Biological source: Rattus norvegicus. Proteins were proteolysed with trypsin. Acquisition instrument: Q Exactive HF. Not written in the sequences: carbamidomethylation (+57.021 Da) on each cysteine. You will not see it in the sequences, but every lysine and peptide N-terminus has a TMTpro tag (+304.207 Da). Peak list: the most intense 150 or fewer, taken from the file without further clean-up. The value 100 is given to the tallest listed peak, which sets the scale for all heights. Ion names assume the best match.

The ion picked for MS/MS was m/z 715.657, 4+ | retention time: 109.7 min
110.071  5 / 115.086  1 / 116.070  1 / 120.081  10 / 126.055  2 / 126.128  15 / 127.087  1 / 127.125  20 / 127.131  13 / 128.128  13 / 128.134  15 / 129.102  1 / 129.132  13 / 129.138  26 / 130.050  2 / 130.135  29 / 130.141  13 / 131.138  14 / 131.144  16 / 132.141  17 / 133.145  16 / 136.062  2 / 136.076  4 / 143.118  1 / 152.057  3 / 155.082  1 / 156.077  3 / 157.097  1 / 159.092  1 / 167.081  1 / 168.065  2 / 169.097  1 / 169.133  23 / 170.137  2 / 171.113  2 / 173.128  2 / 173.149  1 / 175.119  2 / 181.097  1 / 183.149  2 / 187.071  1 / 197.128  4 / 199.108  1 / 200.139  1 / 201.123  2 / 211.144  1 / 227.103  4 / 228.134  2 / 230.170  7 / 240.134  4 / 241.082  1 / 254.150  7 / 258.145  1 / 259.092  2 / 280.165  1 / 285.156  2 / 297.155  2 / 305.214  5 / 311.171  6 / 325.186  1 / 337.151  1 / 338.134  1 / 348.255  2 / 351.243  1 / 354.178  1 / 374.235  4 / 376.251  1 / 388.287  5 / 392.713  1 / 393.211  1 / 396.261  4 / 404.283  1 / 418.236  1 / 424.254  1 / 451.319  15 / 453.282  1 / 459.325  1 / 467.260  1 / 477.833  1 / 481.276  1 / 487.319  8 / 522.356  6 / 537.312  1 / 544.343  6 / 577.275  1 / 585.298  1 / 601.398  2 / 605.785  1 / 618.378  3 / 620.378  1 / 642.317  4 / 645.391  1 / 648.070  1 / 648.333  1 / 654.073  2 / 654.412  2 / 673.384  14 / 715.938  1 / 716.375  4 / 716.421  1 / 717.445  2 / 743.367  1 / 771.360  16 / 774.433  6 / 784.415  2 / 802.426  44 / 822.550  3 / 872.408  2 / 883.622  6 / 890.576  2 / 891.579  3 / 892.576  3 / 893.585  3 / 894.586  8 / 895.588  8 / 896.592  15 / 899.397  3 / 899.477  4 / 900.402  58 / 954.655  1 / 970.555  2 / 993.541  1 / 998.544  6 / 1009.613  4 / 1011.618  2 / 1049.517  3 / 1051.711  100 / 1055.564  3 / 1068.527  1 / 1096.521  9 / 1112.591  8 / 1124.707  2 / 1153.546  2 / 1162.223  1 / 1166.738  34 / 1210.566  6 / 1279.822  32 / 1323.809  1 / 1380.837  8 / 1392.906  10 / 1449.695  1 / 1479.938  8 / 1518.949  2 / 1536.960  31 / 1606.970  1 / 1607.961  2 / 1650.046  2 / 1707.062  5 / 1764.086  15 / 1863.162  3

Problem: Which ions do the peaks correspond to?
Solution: reporter at 126.128 | reporter at 127.125 | reporter at 127.131 | reporter at 128.128 | reporter at 128.134 | int VG-CO at 129.102 | reporter at 129.132 | reporter at 129.138 | reporter at 130.135 | reporter at 130.141 | reporter at 131.138 | reporter at 131.144 | reporter at 132.141 | reporter at 133.145 | int LG-CO at 143.118 | int VG at 157.097 | int PA at 169.097 | int PV-CO at 169.133 | int PV-CO 13C at 170.137 | int LG at 171.113 | int SL-CO at 173.128 | int GE at 187.071 | int PV at 197.128 | int EP-CO at 199.108 | int SL at 201.123 | int EP at 227.103 | int GGL at 228.134 | int LGS-H2O at 240.134 | int EE-H2O at 241.082 | int PVG at 254.150 | int LGS at 258.145 | int EE at 259.092 | int GGLG at 285.156 | whole tag at 305.214 | int PVGG at 311.171 | y4 3+ at 351.243 | int PVGGL at 424.254 | y1 at 451.319 | y3 2+ at 477.833 | int PVGGLG at 481.276 | b2-H3PO4 at 487.319 | b3-H3PO4 at 544.343 | b2 at 585.298 | int PAK at 601.398 | b3 at 642.317 | y14 3+ at 654.073 | y14 3+ 13C at 654.412 | b4-H3PO4 at 673.384 | int DPAK at 716.421 | a4 at 743.367 | b4 at 771.360 | b5-H3PO4 at 802.426 | a5 at 872.408 | y2 at 883.622 | b6-H3PO4 at 899.477 | b5 at 900.402 | y3 at 954.655 | b7-H3PO4 at 998.544 | y4 at 1051.711 | b8-H3PO4 at 1055.564 | a7 at 1068.527 | b7 at 1096.521 | b9-H3PO4 at 1112.591 | b8 at 1153.546 | y5 at 1166.738 | b9 at 1210.566 | y6 at 1279.822 | y7 at 1392.906 | b12-H2O at 1449.695 | y8 at 1479.938 | y9-H2O at 1518.949 | y9 at 1536.960 | y10 at 1650.046 | y11 at 1707.062 | y12 at 1764.086 | y13 at 1863.162

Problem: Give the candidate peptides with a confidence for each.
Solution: S(ph)LGEEPVGGLGSLLDPAKK [99%]

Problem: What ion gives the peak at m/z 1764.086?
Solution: The m/z 1764.086 peak is y12, meaning the last 12 residues (GGLGSLLDPAKK), charge 1+.